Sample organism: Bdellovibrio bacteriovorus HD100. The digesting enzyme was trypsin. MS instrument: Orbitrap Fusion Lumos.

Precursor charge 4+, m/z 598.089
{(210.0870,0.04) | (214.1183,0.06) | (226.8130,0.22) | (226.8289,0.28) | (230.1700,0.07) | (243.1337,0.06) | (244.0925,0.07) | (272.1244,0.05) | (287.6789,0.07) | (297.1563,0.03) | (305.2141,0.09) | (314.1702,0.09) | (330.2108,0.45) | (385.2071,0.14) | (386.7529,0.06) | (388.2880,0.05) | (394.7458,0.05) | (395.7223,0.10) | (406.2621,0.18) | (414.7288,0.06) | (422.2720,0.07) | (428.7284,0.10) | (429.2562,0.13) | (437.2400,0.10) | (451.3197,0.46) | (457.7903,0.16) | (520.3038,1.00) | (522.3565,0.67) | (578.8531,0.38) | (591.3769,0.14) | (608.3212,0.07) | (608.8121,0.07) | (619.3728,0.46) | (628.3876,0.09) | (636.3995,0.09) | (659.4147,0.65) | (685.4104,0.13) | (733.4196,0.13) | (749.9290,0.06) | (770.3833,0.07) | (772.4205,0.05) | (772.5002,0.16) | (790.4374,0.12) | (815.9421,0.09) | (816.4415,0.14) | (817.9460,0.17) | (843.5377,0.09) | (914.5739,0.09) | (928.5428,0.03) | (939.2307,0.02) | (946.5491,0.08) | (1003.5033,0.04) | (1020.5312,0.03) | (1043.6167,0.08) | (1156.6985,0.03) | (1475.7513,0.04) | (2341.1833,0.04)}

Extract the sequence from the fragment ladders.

Neutral mass 2388.327 Da (precursor m/z 598.089, 4+).

y series, C-terminal residue first, counted from water plus a proton (19.018):
y1 451.3197: +432.3019 = K(+304.21)
y2 522.3565: +71.0368 = A
y3 659.4147: +137.0582 = H
y4 772.5002: +113.0855 = L/I
y5 843.5377: +71.0375 = A
y6 914.5739: +71.0362 = A
y7 1043.6167: +129.0428 = E
y8 1156.6985: +113.0818 = L/I
What is left from the last y ion to MH+: 1232.64 = an unassigned stretch

b series, reading in from the N-terminus, initial value a proton (1.007):
b1 406.2621: +405.2548 = T with the terminal +304.21
b2 520.3038: +114.0417 = N
b3 619.3728: +99.0690 = V
b4 733.4196: +114.0468 = N
b5 790.4374: +57.0178 = G
b7 1020.5312: +230.0938 = possibly E + T, or M + V (order not shown)

b 1020.5312 plus y 1156.6985 differs from the neutral mass plus two protons by 213.11 = possibly G + R, or N + V (order not shown)

So far the sequence reads (tmtpro)-TNVNG(230.0938 Da)(213.11 Da)LEAALHAK(tmtpro), with masses in place of the unread parts. L is written for L/I.

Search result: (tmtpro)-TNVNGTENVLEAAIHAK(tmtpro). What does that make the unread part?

TE weighs 230.090, for the gap of 230.0938.
NV weighs 213.111, for the gap of 213.11.
The whole peptide comes to 2388.326 Da, against 2388.327 measured.

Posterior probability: 99%
Fragment ions: b2 520.3038, y2 522.3565, y3 659.4147, y1 451.3197, b3 619.3728, y3++ 330.2108, y8++ 578.8531, b1 406.2621, y6++ 457.7903, y4 772.5002, a3 591.3769, int. LEAA 385.2071, y10++ 685.4104, b4 733.4196, b5 790.4374, y9++ 628.3876, y6 914.5739, tag ion 305.2141, y5 843.5377, int. LEA 314.1702, y7 1043.6167, y5++ 422.2720, int. EN 244.0925, y4++ 386.7529, int. LE 243.1337, int. NV 214.1183, y11++ 749.9290, int. EAA 272.1244, b5-H2O 772.4205, b7-NH3 1003.5033, y8 1156.6985, b7 1020.5312